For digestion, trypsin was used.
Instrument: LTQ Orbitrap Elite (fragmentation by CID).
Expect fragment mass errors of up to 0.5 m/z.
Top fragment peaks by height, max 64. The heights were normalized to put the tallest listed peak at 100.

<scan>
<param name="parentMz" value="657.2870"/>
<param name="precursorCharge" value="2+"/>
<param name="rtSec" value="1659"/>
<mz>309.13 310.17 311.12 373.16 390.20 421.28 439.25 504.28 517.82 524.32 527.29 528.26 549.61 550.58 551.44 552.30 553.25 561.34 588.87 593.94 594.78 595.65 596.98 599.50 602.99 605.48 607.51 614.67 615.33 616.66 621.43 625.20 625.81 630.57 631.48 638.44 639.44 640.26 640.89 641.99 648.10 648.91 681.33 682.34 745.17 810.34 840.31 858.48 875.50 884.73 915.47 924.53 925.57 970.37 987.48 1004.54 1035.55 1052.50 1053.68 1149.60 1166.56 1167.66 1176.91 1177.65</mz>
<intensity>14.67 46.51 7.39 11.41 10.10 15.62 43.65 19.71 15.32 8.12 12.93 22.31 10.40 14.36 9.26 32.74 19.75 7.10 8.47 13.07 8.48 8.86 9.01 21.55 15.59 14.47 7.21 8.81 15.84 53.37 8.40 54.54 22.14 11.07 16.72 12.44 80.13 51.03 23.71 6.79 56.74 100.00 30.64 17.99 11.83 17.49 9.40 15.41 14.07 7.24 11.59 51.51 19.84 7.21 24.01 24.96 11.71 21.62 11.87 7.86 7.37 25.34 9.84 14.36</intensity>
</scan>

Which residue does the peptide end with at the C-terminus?
The residue is lysine (K).

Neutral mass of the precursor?
The value is 1312.559 Da, the product of (m/z − 1.00728) and 2.

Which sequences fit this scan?
M[Oxidation]NQNEELEYK
Probability correct: 99%

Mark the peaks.
648.10: parent-H2O^2
924.53: y7
310.17: y2
439.25: y3
552.30: y4
681.33: y5
1167.66: b9
1004.54: b8
987.48: b8-NH3
1052.50: y8
925.57: y7 13C
504.28: b4
682.34: y5 13C
810.34: y6
615.33: b5-H2O
421.28: y3-H2O
875.50: b7
1053.68: y8 13C
373.16: b3-NH3
390.20: b3
1166.56: y9

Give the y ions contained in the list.
y2, y3, y4, y5, y6, y7, y8 and y9.

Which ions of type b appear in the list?
b3, b4, b7, b8 and b9.